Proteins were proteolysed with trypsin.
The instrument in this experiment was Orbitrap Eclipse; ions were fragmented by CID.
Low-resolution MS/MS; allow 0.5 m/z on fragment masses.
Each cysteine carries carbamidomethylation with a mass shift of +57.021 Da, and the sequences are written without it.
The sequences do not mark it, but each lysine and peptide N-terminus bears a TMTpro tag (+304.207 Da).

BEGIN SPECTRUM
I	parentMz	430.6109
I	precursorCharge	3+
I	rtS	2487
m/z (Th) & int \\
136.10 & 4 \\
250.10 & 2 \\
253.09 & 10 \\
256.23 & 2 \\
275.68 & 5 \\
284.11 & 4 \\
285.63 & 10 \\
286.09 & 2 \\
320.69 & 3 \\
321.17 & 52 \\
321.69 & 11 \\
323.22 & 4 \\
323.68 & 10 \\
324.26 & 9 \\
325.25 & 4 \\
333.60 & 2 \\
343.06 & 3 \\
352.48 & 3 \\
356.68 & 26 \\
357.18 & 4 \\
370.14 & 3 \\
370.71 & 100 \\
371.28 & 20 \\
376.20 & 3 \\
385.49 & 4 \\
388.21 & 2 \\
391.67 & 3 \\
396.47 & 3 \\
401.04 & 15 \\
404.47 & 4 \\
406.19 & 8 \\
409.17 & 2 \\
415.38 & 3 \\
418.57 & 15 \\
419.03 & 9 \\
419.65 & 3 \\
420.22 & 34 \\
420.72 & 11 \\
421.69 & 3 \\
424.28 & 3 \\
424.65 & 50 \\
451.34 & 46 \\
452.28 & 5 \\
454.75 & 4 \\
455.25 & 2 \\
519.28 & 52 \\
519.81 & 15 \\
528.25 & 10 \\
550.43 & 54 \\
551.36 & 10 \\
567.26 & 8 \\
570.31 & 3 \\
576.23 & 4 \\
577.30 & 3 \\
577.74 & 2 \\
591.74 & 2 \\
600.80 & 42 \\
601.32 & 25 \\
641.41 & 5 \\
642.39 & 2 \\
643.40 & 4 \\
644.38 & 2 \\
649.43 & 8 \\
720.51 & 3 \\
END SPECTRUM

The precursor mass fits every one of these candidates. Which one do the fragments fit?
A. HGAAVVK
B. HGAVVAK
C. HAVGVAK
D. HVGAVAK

A: HGAAVVK.

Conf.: almost certain, 99%
Assignments: 370.71 is b5^2; 550.43 is y2; 321.17 is b4^2; 451.34 is y1; 420.22 is b6^2; 285.63 is b3^2; 551.36 is y2 isotope; 649.43 is y3; 452.28 is y1 isotope; 641.41 is b4; 396.47 is y5^2; 720.51 is y4; 570.31 is b3; 642.39 is b4 isotope